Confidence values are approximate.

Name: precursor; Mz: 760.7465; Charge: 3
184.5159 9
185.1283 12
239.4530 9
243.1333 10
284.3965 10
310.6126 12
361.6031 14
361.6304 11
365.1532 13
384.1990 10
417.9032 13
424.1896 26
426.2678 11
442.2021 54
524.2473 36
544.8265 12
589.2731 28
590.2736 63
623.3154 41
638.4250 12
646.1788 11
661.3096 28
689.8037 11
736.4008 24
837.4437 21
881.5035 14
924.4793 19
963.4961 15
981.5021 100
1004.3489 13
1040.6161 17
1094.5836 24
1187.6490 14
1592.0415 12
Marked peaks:
m/z 524.2473: y4
m/z 623.3154: y5 +V
m/z 736.4008: y6 +I
m/z 837.4437: y7 +T
m/z 924.4793: y8 +S
m/z 981.5021: y9 +G
m/z 1094.5836: y10 +L
m/z 185.1283: b2 +AL
m/z 426.2678: b4 +LQ
m/z 638.4250: b6 +LV
m/z 881.5035: b8 +NE
m/z 963.4961: y9-H2O
Best hit: ALLQLVNEFSALGSTIVYADR, near certain
PTMs: none
Molecular formula: C103H166N26O32
Calculated monoisotopic mass: 2279.2161 Da
Mass error: +0.7 ppm
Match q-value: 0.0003
Protein: DNA polymerase epsilon catalytic subunit A (POL2, P21951)
Residues: 1843-1863
Protein's organism: Saccharomyces cerevisiae
Order taken from the database: A1-L2, L3-Q4, L5-V6, N7-E8, F9-A11, Y18-R21

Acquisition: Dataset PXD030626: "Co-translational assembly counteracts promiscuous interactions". The sample derives from Saccharomyces cerevisiae. Experimental condition: material: affinity pull-down eluate. The proteins were cleaved with trypsin. Measured on Orbitrap Fusion Lumos. Fragment peaks have been charge-reduced to 1+ wherever their charge could be determined.